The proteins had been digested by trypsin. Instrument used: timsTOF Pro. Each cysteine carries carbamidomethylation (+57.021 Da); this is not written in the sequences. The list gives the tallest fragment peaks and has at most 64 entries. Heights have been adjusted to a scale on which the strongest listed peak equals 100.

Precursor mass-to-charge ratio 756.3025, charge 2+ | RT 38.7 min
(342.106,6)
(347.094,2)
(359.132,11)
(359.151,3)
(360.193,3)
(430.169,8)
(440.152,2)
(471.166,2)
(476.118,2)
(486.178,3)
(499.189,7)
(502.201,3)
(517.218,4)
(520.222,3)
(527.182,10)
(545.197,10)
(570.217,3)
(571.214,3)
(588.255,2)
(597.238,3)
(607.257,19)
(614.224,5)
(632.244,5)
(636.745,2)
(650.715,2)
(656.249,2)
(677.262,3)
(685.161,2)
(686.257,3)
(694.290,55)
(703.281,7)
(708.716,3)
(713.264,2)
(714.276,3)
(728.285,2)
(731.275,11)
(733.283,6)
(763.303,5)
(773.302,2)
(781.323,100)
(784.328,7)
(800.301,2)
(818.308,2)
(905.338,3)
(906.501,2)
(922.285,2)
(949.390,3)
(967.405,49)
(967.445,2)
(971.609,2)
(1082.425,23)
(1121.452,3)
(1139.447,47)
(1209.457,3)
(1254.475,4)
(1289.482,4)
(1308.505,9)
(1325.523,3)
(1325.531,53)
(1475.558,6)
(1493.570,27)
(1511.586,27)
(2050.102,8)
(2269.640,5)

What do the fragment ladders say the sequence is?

The neutral mass calculated from the precursor m/z 756.3025 and charge 2+ is 1510.590 Da.

Here is the y series, read from the C-terminus and starting from water plus a proton (19.018):
y 360.193: +341.175 = a stretch of undetermined residues
y 520.222: +160.029 = C(+57.02)
y 607.257: +87.035 = S
y 694.290: +87.033 = S
y 781.323: +87.033 = S
y 967.405: +186.082 = W
y 1082.425: +115.020 = D
y 1139.447: +57.022 = G
y 1325.531: +186.084 = W
The gap from the last y ion to the whole peptide (MH+) is 186.07, which corresponds to perhaps W, or A + D, or E + G (order unknown)

b ions: N-terminus first, starting mass one proton (1.007):
b 430.169: +429.162 = a stretch of undetermined residues
b 545.197: +115.028 = D
b 731.275: +186.078 = W
b 818.308: +87.033 = S
b 905.338: +87.030 = S

Partial sequence: (186.07 Da)WGDWSSSC(341.175 Da).

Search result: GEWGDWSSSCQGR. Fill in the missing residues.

Gap 186.07 -> GE (186.064)
Gap 341.175 -> QGR (341.181)
Total: 1510.590 Da calculated, 1510.590 Da from the precursor.

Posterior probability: 99%
Assignments: {"internal-WGD": 359.132, "y3": 360.193, "b4": 430.169, "y4": 520.222, "b5-18": 527.182, "b5": 545.197, "y5": 607.257, "y6-17": 677.262, "y6": 694.290, "a6": 703.281, "b6-18": 713.264, "b6": 731.275, "y7": 781.323, "b7-18": 800.301, "b7": 818.308, "b8": 905.338, "y8-18": 949.390, "y8": 967.405, "y9": 1082.425, "y10": 1139.447, "y11-17": 1308.505, "y11": 1325.531, "p": 1511.586}